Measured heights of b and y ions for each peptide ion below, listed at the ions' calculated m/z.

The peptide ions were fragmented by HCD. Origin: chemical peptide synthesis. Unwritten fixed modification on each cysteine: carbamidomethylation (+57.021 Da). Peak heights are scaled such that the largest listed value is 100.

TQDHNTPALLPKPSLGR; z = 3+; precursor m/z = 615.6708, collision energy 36
175.12 10 y1
230.11 4 b2
232.14 3 y2
265.16 5 y5^2
329.21 4 y6^2
345.14 3 b3
345.22 2 y3
377.73 7 y7^2
397.68 2 b7^2
432.26 4 y4
433.19 4 b8^2
434.27 1 y8^2
482.20 5 b4
489.74 2 b9^2
529.31 92 y5
574.86 3 y11^2
596.24 10 b5
657.40 12 y6
658.85 1 b12^2
697.29 21 b6
754.46 100 y7
808.45 1 y15^2
865.38 28 b8
867.54 10 y8
978.46 14 b9
980.63 2 y9
1051.66 2 y10
1091.55 4 b10
1148.71 7 y11
1249.76 2 y12

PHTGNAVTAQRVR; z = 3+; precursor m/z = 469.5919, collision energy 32
175.12 7 y1
235.12 44 b2
274.19 1 y2
365.72 2 y6^2
450.77 2 y8^2
507.79 2 y9^2
536.30 29 y10^2
586.83 100 y11^2
629.38 1 y5
655.36 24 y12^2
730.43 3 y6

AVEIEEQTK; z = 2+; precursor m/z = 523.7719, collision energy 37
147.11 18 y1
171.11 100 b2
248.16 36 y2
300.16 24 b3
376.22 26 y3
505.26 44 y4
634.30 64 y5
747.39 53 y6
876.43 67 y7

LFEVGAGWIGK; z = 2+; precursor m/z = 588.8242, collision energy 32
147.11 10 y1
204.13 28 y2
261.16 78 b2
317.22 31 y3
390.20 39 b3
503.30 9 y4
560.32 26 y5
631.36 15 y6
688.38 100 y7
787.45 69 y8
860.43 3 b8
916.49 80 y9
1063.56 23 y10

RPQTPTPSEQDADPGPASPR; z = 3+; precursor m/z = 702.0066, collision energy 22
272.17 12 y2
341.19 65 y7^2
398.70 6 y8^2
527.29 6 y5
561.78 12 b10^2
619.29 24 b11^2
654.81 24 b12^2
681.37 100 y7
712.33 94 y14^2
796.39 18 y8
867.43 6 y9
916.92 12 b18^2
982.46 12 y10
1423.64 18 y14

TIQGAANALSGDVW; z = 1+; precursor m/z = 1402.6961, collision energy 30
205.10 6 y1
215.14 8 b2
304.17 6 y2
343.20 20 b3
400.22 16 b4
471.26 24 b5
542.29 22 b6
563.25 5 y5
656.34 22 b7
676.33 9 y6
727.37 100 b8
747.37 4 y7
840.46 17 b9
927.49 6 b10
1099.54 14 b12

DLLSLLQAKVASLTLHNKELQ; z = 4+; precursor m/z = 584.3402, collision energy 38
147.08 42 y1
229.12 100 b2
260.16 16 y2
342.20 11 b3
384.70 16 y6^2
517.30 11 y4
631.34 16 y5
740.93 5 y13^2
768.40 32 y6
776.45 11 y14^2
881.48 11 y7
982.53 11 y8
1253.68 5 y11

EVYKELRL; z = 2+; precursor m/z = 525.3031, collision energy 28
132.10 1 y1
229.12 43 b2
288.20 12 y2
329.72 14 y5^2
392.18 5 b3
401.29 45 y3
411.25 100 y6^2
459.76 63 b7^2
460.78 30 y7^2
520.28 4 b4
530.33 91 y4
649.32 8 b5
658.42 63 y5
762.40 2 b6
821.49 87 y6
920.56 1 y7

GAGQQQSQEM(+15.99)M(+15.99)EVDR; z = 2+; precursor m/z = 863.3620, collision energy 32
129.07 26 b2
175.12 49 y1
186.09 70 b3
290.15 63 y2
314.15 66 b4
389.21 38 y3
442.20 40 b5
518.26 28 y4
535.22 10 y8^2
570.26 16 b6
578.73 5 y9^2
657.30 17 b7
665.29 28 y5
706.79 11 y11^2
785.35 6 b8
812.33 32 y6
914.40 5 b9
941.37 48 y7
1061.43 2 b10
1069.43 29 y8
1156.46 100 y9
1284.52 47 y10
1412.58 25 y11

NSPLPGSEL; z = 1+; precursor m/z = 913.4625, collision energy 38
132.10 1 y1
202.08 9 b2
261.14 6 y2
299.14 36 b3
348.18 6 y3
405.20 4 y4
412.22 2 b4
502.25 100 y5
615.33 4 y6

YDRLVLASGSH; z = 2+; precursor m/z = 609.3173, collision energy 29
156.08 100 y1
243.11 14 y2
300.13 8 y3
387.16 16 y4
435.20 4 b3
458.20 8 y5
470.27 19 y9^2
527.79 6 y10^2
571.28 6 y6
647.35 5 b5
760.44 9 b6
831.47 12 b7
918.50 9 b8
975.53 15 b9
1062.56 39 b10

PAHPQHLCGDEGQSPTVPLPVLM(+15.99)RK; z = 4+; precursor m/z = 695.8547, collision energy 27
147.11 5 y1
169.10 5 b2
306.16 13 b3
380.23 47 y6^2
391.21 5 b7^2
422.92 3 y11^3
436.77 5 y7^2
471.22 5 b8^2
485.30 63 y8^2
505.55 5 b14^3
534.83 5 y9^2
557.25 3 b10^2
563.33 8 y4
571.59 8 b16^3
621.77 16 b11^2
633.88 16 y11^2
636.96 3 b18^3
650.28 11 b12^2
662.40 5 y5
668.33 11 b6
677.40 13 y12^2
714.31 45 b13^2
757.83 63 b14^2
759.45 76 y6
769.94 5 y14^2
781.41 5 b7
806.35 5 b15^2
825.75 16 y22^3
834.46 5 y15^2
856.88 47 b16^2
871.44 3 y23^3
872.54 5 y7
891.97 3 y16^2
906.41 34 b17^2
920.49 5 y17^2
941.44 3 b8
969.59 100 y8
1000.50 5 y18^2
1068.66 5 y9
1113.49 5 b10
1427.61 5 b13

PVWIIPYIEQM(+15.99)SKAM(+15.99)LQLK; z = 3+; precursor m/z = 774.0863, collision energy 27
147.11 1 y1
197.13 24 b2
260.20 3 y2
383.21 32 b3
388.26 2 y3
496.29 33 b4
501.34 1 y4
605.32 1 y10^2
609.38 14 b5
648.37 1 y5
669.84 2 y11^2
719.41 3 y6
726.38 2 y12^2
807.92 2 y13^2
856.44 100 y14^2
912.98 31 y15^2
934.54 3 y8
969.53 12 y16^2
1062.57 31 y17^2
1081.57 2 y9
1112.10 2 y18^2
1209.63 2 y10
1338.68 3 y11
1711.88 3 y14